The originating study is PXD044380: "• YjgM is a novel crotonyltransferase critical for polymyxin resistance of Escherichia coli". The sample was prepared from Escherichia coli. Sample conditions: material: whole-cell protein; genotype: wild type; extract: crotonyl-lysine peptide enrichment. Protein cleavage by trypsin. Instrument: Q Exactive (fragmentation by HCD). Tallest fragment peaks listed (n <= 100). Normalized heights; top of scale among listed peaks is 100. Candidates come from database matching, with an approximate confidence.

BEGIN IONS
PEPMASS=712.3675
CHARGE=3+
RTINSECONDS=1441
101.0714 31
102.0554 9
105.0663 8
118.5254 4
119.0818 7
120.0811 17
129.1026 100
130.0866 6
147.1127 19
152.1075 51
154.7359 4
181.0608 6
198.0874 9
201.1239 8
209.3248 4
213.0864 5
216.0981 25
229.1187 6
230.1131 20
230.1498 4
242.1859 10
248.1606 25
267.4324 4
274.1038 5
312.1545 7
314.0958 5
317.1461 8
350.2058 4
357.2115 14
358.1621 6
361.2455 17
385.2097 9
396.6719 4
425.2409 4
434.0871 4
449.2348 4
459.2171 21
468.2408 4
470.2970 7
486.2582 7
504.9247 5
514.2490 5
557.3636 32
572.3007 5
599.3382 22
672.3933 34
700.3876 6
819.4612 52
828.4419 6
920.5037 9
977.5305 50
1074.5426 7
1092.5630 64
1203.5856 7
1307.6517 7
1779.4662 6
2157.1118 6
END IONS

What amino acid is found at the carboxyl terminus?
That is lysine (K).

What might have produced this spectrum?
LKDLETQSQDGTFDK(cr)LTK (near certain, 99%)

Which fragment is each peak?
147.1127 [y1], 248.1606 [y2], 361.2455 [y3], 557.3636 [y4], 672.3933 [y5], 819.4612 [y6], 920.5037 [y7], 977.5305 [y8], 1092.5630 [y9], 1307.6517 [y11], 242.1859 [b2], 357.2115 [b3], 470.2970 [b4], 599.3382 [b5], 700.3876 [b6], 828.4419 [b7], 129.1026 [y1-H2O], 130.0866 [y1-NH3], 230.1498 [y2-H2O], 1074.5426 [y9-H2O], 1203.5856 [y10-NH3], 449.2348 [b8-H2O 2+], 198.0874 [internal-QS-H2O], 201.1239 [internal-DL-CO], 216.0981 [internal-QS], 229.1187 [internal-DL], 230.1131 [internal-TQ], 274.1038 [internal-DGT], 312.1545 [internal-DK(cr)], 317.1461 [internal-TQS], 358.1621 [internal-DLE], 425.2409 [internal-DK(cr)L], 486.2582 [internal-KDLE], 101.0714 [imm(Q)], 102.0554 [imm(E)], 120.0811 [imm(F)]

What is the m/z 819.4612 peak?
The m/z 819.4612 peak is y6, meaning the last 6 residues (FDKLTK), charge 1+.

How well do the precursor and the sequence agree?
We calculate m/z 712.3671, so the error is +0.6 ppm.